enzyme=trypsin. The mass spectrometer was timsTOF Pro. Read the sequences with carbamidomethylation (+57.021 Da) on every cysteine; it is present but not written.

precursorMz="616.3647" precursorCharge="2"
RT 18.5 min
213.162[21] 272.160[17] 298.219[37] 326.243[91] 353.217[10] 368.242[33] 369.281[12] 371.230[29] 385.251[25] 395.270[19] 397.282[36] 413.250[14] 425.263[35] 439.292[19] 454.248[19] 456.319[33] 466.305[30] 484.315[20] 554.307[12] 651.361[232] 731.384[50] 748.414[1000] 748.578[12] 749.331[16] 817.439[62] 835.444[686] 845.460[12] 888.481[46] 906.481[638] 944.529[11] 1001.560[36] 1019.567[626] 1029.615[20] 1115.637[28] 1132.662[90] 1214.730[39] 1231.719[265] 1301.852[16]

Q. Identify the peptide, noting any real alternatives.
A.
1. VLLASPPEHLR, secure

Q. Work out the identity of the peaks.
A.
mz,ion
425.263,y_3
554.307,y_4
651.361,y_5
748.414,y_6
835.444,y_7
906.481,y_8
1019.567,y_9
1132.662,y_10
213.162,b_2
326.243,b_3
397.282,b_4
484.315,b_5
944.529,b_9
731.384,y_6-17
817.439,y_7-18
888.481,y_8-18
1001.560,y_9-18
1115.637,y_10-17
466.305,b_5-18
456.319,a_5
1231.719,prec
272.160,internal LAS

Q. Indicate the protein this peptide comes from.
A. Annexin (Annexin) Family (AM587_10009656, A0A0W8CHU2), residues 206 to 216; the same sequence is also encoded elsewhere (other genes: 2).

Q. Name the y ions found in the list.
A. y3, y4, y5, y6, y7, y8, y9 and y10.

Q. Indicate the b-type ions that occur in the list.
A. b2, b3, b4, b5 and b9.

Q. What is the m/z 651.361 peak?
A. The peak at m/z 651.361 comes from y_5, that is, the last 5 residues (PEHLR), charge 1+.